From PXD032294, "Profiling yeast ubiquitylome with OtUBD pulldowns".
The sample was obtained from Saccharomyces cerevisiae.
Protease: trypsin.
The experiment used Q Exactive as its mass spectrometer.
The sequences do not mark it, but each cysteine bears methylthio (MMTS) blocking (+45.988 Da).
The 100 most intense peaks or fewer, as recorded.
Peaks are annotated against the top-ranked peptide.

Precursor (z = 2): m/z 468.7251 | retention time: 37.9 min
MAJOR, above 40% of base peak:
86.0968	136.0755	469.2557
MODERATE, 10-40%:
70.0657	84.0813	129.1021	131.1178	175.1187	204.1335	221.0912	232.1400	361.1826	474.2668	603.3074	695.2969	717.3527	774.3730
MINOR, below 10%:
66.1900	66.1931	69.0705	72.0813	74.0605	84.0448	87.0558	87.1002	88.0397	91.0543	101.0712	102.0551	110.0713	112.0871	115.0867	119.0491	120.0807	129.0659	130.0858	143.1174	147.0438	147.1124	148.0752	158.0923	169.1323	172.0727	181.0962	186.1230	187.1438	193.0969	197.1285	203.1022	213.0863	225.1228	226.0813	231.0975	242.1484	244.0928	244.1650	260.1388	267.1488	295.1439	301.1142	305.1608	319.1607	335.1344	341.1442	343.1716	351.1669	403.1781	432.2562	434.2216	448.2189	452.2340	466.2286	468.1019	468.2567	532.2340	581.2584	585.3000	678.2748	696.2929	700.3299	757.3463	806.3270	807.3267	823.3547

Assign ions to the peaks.
mz,ion
147.1124,y1+ +K
204.1335,y2+ +G
319.1607,y3+ +D
466.2286,y4+ +F
581.2584,y5+ +D
695.2969,y6+ +N
823.3547,y7+ +Q
242.1484,b2+ +IQ
129.1021,y1-H2O+
130.0858,y1-NH3+
186.1230,y2-H2O+
448.2189,y4-H2O+
678.2748,y6-NH3+
806.3270,y7-NH3+
403.1781,y7-H2O++
225.1228,b2-NH3+
84.0448,immonium Q-NH3
84.0813,immonium K-NH3
86.0968,immonium L/I
87.0558,immonium N
88.0397,immonium D
101.0712,immonium Q
120.0807,immonium F
87.1002,immonium L/I iso1
807.3267,y7-NH3+ iso1

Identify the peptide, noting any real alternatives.
IQNDFDGK
How sure: high, 99%

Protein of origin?
Flavin carrier protein 2 (FLC2, P39719), residues 631 to 638.

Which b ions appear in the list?
b2.

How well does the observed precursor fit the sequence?
The mass error is +0.8 ppm, as the calculated m/z is 468.7247.